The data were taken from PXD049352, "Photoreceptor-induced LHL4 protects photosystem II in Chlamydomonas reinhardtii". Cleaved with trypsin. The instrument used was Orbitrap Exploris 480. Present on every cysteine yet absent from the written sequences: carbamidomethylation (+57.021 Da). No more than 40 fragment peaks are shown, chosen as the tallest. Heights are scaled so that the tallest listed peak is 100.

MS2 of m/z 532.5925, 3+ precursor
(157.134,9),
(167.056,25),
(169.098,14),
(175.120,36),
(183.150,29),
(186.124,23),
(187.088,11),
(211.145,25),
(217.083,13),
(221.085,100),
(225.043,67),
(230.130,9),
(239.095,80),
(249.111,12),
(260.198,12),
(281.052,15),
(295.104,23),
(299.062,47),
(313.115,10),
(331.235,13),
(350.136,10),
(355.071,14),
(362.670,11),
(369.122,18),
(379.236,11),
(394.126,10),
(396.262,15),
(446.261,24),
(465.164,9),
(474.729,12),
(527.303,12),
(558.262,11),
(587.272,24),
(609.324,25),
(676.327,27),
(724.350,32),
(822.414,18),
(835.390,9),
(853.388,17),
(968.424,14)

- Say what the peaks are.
  169.098 -> b(2)-NH3, 186.124 -> b(2), 260.198 -> y(2), 331.235 -> y(3), 350.136 -> int(YDA), 379.236 -> b(4)-NH3, 394.126 -> int(DYD), 396.262 -> b(4), 446.261 -> y(4), 465.164 -> int(DYDA), 527.303 -> b(5), 558.262 -> int(PIMTD), 609.324 -> y(5), 724.350 -> y(6), 835.390 -> y(7)-H2O, 853.388 -> y(7), 968.424 -> y(8)

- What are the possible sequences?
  {"GKPIMTDEDYDALK": 0.99}

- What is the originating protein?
  Uncharacterized protein (CHLRE_07g340200v5, A8ITK6), residues 137 to 150.

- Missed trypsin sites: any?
  None present.